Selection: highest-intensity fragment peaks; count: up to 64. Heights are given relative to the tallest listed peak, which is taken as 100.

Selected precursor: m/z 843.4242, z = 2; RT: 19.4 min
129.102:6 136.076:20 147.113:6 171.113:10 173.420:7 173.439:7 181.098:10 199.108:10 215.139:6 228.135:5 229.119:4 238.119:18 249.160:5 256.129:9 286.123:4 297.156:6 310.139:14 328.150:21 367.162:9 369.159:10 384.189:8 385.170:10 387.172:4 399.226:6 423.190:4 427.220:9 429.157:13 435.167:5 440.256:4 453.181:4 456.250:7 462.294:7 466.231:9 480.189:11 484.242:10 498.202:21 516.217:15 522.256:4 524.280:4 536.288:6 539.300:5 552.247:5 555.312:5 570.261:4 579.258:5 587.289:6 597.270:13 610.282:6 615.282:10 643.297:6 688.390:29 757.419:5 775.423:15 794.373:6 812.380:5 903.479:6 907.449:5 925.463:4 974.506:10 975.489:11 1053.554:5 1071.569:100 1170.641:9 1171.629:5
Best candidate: MGPTEVPAQSPETTIK
Probability: 0.99
PTMs: none | Monoisotopic mass: 1684.8342 Da | Intensity explained: 68% | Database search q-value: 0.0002 | Stretches of unproven order: M1-P3, P11-E12, T13-I15
Fragment ions:
129.102  y1-H2O
147.113  y1
171.113  PT-CO internal
181.098  PT-H2O internal
199.108  PT internal
215.139  TI internal
229.119  EV internal
238.119  GPT-H2O internal
256.129  GPT internal
286.123  b3
297.156  PAQ internal
310.139  PTE-H2O internal
328.150  PTE internal
369.159  b4-H2O
384.189  PAQS internal
385.170  GPTE internal
387.172  b4
427.220  PTEV internal
462.294  y4
498.202  b5-H2O
516.217  b5
536.288  y10²⁺
587.289  a6
597.270  b6-H2O
610.282  PAQSPE internal
615.282  b6
688.390  y6
757.419  y7-H2O
775.423  y7
903.479  y8
974.506  y9
1053.554  y10-H2O
1071.569  y10
1170.641  y11

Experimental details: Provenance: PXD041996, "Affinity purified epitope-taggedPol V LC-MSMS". The sample material stems from Arabidopsis thaliana. Conditions of this sample: strain: T87 cell line; material: cultured cells; genotype: stably expressing 3xFLAG-10xHis-NRPE1 and GFP; extract: anti-FLAG affinity purified Pol V complex; medium: JPL3 medium. Protein digestion was performed with trypsin. Fragment spectra were generated by HCD and measured on Q Exactive.